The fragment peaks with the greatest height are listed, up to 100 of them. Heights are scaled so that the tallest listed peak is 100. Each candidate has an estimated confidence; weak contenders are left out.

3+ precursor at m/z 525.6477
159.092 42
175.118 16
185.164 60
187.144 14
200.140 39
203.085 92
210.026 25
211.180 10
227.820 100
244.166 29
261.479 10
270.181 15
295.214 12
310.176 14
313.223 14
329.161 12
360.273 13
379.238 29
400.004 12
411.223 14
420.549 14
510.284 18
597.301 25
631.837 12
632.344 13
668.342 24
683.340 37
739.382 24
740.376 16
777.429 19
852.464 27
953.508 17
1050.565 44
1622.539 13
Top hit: LVAKIPTLAAWTYK (prob. 99%)
Precursor error: -1.2 ppm
Matched intensity: 36%
Precursor neutral mass: 1573.921 Da
Order not fixed by the main ion series: L1-I5, Y13-K14
Marked peaks:
- immonium W, 159.09
- a2, 185.16
- y2, 310.18
- internal AKI, 313.22
- internal AAW, 329.16
- y3, 411.22
- y4, 597.30
- y5, 668.34
- y6, 739.38
- y7, 852.46
- y8, 953.51
- y9, 1050.57

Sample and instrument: Digest: trypsin. For these measurements the instrument was Orbitrap Exploris 240.